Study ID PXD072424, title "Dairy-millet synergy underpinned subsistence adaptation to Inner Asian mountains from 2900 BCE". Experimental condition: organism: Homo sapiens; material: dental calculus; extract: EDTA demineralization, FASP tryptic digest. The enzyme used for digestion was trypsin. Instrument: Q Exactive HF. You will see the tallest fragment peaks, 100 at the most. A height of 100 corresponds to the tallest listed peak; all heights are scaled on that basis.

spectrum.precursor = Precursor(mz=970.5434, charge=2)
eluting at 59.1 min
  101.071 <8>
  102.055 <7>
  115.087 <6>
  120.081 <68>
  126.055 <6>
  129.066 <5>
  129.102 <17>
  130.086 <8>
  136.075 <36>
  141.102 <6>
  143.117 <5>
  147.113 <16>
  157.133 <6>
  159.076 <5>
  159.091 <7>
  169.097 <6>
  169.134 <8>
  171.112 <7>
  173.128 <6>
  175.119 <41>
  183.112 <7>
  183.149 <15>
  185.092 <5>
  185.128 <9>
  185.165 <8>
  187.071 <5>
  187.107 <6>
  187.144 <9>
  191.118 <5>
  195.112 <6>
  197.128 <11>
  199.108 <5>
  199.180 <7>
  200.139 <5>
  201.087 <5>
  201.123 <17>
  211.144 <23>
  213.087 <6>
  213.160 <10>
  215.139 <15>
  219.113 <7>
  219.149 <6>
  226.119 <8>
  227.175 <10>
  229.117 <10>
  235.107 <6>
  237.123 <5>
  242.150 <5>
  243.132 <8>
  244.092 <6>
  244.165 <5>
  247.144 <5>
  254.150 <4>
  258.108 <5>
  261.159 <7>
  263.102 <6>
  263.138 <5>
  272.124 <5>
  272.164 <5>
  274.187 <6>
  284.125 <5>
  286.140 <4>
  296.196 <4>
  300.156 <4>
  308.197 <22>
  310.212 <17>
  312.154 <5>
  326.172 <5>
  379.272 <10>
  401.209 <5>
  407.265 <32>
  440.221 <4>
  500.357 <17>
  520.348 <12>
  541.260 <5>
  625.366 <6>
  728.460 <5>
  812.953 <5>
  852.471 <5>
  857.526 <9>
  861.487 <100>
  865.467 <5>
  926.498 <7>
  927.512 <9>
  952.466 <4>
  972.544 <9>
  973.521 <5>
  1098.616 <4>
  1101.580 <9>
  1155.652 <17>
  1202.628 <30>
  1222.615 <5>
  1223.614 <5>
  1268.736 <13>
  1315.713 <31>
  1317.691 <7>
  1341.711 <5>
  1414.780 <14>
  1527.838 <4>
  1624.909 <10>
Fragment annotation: 102.055 imm. E | 120.081 imm. F | 175.119 y1 | 191.118 a2 | 219.113 b2 | 274.187 y2 | 308.197 int(PPL) | 310.212 int(PLV) | 407.265 int(PPLV) | 500.357 y4 | 520.348 int(PPLVI) | 625.366 b6 | 728.460 y6 | 812.953 y14 2+ | 852.471 y15-H2O 2+ | 861.487 y15 2+ | 972.544 y8 | 1101.580 y9 | 1202.628 y10 | 1315.713 y11 | 1414.780 y12 | 1624.909 y14
Call: FAPPLVITEDEIDLIVR
Estimated confidence: 0.99
Chemical formula: C90H146N20O27; Monoisotopic mass: 1939.0666 Da; Matched intensity: 44%; Measured neutral mass: 1939.072 Da